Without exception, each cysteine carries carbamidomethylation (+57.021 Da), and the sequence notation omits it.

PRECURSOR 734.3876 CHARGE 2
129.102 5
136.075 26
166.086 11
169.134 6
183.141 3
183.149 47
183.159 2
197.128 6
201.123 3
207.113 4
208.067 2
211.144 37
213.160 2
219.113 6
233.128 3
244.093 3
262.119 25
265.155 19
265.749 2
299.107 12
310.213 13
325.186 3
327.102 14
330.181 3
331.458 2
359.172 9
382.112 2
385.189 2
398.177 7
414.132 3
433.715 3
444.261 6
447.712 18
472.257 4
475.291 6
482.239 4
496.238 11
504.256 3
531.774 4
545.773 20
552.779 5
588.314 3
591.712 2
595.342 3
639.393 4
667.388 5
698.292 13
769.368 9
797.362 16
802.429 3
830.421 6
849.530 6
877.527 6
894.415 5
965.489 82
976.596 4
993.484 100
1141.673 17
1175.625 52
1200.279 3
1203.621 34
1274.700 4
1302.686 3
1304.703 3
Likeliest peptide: YM(diox)SAGRVPVPIVF, probability 90%
Modified residues: dioxidation on M2; Chemical formula: C68H106N16O18S; Monoisotopic mass: 1466.7592 Da; Error: +1.0 ppm; Share of listed intensity explained: 77%; Bond coverage: 10 of 12; From protein: Pyruvate dehydrogenase E1 component subunit beta, mitochondrial (pdhb-1, O44451); Location: 124-136; Precursor neutral mass: 1466.761 Da; Order taken from the database: A4-R6
Labelled peaks: immonium Y at 136.075 | y1 at 166.086 | int VP-CO at 169.134 | int PI-CO at 183.149 | int VP at 197.128 | int PI at 211.144 | int IV at 213.160 | y2 at 265.155 | a2 at 299.107 | int VPI at 310.213 | b2 at 327.102 | b3 at 414.132 | b8^2 at 447.712 | y4 at 475.291 | b10^2 at 545.773 | b6 at 698.292 | a7 at 769.368 | b7 at 797.362 | b8 at 894.415 | a9 at 965.489 | b9 at 993.484 | y11 at 1141.673 | a11 at 1175.625 | b11 at 1203.621 | a12 at 1274.700 | b12 at 1302.686 | y12 at 1304.703

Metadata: Sample source (organism): Caenorhabditis elegans. Experimental condition: strain: syp-4::ha(ie29); gfp::cosa-1(meIs8); genotype: HA-tagged SYP-4, GFP-tagged COSA-1; material: meiotic nuclei from germline; time: young adult (48 hours after L1); medium: peptone-enriched nematode growth medium with E. coli OP50; treatment: bait: anti-HA antibody (SYP-4::HA); extract: anti-HA immunoprecipitation, in-gel digestion. Digestion was done with chymotrypsin.